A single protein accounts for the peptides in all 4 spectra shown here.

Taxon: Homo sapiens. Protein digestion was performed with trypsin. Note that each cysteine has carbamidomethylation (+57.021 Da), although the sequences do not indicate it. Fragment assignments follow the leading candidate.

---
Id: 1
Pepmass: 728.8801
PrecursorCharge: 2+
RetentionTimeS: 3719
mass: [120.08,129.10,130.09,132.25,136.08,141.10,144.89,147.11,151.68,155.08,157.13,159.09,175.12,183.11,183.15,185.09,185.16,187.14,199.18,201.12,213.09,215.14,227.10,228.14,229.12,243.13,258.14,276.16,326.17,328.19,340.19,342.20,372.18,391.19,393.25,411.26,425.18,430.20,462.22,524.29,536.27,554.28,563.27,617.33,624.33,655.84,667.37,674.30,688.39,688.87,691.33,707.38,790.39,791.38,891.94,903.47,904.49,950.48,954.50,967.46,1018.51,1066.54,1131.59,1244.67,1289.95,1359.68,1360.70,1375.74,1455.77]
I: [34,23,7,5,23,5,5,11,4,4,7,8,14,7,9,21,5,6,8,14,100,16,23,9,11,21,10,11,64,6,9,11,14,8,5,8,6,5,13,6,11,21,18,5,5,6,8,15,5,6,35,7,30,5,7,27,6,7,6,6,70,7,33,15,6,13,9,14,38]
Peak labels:
mz,ion
213.09,b2
1018.51,y9
326.17,b3
691.33,y6
1131.59,y10
790.39,y7
903.47,y8
129.10,y1-H2O
185.09,a2
554.28,b5
563.27,y5
674.30,y6-NH3
1244.67,y11
201.12,int(DL-CO)
462.22,y4
536.27,b5-H2O
342.20,int(DLL)
229.12,int(DL)
147.11,y1
276.16,y2
258.14,y2-H2O
228.14,int(VQ)
391.19,y3
667.37,b6
130.09,y1-NH3
328.19,int(DLV)
Sequence: PDLLDLVQTADEK
Conf.: almost certain

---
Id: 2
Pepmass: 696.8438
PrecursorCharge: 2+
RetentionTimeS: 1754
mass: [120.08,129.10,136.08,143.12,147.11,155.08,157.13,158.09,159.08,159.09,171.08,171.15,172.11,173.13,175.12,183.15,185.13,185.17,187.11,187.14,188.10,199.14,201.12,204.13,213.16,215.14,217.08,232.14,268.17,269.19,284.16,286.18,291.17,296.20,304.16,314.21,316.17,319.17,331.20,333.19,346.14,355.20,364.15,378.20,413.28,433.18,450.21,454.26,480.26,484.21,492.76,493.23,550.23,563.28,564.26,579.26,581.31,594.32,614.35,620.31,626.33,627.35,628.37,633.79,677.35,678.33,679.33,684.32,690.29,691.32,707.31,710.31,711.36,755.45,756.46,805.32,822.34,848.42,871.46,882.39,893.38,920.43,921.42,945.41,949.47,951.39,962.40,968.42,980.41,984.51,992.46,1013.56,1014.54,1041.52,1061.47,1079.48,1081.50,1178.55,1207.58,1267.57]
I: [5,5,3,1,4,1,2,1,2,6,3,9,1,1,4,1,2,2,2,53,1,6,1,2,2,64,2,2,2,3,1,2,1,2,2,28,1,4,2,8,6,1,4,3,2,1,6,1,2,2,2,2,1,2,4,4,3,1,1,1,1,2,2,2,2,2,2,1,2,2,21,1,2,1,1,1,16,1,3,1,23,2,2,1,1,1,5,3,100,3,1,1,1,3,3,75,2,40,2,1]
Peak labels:
mz,ion
980.41,y9
1079.48,y10
215.14,b2
187.14,a2
1178.55,y11
314.21,b3
893.38,y8
707.31,y6
822.34,y7
171.15,int(VV-CO)
450.21,y4
199.14,int(VV)
962.40,y9-H2O
175.12,y1
579.26,y5
319.17,y3
1061.47,y10-H2O
690.29,y6-NH3
213.16,int(LV)
232.14,y2
187.11,int(VS)
413.28,b4
159.08,int(SA)
185.17,int(LV-CO)
268.17,int(VVS-H2O)
296.20,b3-H2O
286.18,int(VVS)
805.32,y7-NH3
433.18,y4-NH3
158.09,y1-NH3
Sequence: TLVVSADQEMSGR
Conf.: almost certain

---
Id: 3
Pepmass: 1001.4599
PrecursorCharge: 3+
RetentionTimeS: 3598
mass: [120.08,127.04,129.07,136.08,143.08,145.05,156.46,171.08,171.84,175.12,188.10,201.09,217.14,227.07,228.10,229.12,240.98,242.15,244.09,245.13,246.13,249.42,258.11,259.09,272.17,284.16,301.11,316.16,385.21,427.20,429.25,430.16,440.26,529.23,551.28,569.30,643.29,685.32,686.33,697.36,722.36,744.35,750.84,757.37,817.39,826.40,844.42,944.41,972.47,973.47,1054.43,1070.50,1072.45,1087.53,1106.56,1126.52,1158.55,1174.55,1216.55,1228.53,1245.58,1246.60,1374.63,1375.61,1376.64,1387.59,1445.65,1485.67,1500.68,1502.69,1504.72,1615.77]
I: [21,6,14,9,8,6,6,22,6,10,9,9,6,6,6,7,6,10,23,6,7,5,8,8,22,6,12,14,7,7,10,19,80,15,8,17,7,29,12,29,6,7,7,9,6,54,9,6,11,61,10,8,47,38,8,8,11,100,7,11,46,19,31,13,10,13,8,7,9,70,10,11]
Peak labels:
mz,ion
1174.55,y10
440.26,y4
1502.69,y14
973.47,y8
826.40,y7
1072.45,b10
1245.58,y11
1087.53,y9
1374.63,y12
685.32,b7
697.36,y6
244.09,b2
272.17,y2
120.08,imm F
430.16,b4
569.30,y5
529.23,b5
129.07,int(GA)
316.16,int(PFA)
1387.59,b13
301.11,b3
1615.77,y15
1054.43,b10-H2O
242.15,int(ALG)
175.12,y1
1500.68,b14
201.09,int(AE)
258.11,int(Q[Deamidated]Q)
1070.50,y9-NH3
1445.65,y13
259.09,int(EE)
551.28,y5-H2O
229.12,int(EV)
385.21,int(EVGV)
1485.67,y14-NH3
217.14,int(PF-CO)
245.13,int(PF)
227.07,b2-NH3
Sequence: DQGEVGVEEEPFALGAEASNFQ[Deamidated]QEPAPR
Conf.: almost certain

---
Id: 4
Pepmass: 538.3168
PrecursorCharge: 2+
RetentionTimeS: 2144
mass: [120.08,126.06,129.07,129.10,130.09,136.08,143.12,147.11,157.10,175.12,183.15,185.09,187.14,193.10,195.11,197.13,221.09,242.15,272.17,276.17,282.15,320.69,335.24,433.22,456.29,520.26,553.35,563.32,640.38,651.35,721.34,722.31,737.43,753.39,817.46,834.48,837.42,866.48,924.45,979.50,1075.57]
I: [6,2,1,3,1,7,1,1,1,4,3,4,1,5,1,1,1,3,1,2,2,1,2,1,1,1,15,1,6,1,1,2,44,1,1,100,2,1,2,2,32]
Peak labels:
mz,ion
834.48,y8
737.43,y7
553.35,y5
640.38,y6
175.12,y1
185.09,int(PS)
242.15,b3
282.15,int(PPS)
157.10,int(PS-CO)
817.46,y8-NH3
456.29,y4
129.07,b2
272.17,y2
195.11,int(PP)
320.69,y6 2+
563.32,int(PPSPAL)
Sequence: GALPPSPALPR
Conf.: almost certain

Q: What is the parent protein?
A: Synaptopodin (SYNPO, Q8N3V7).

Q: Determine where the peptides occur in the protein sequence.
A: TLVVSADQEMSGR (444-456), PDLLDLVQTADEK (637-649), DQGEVGVEEEPFALGAEASNFQQEPAPR (654-681), GALPPSPALPR (849-859).

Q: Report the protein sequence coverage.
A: 65 of 929 residues (7%).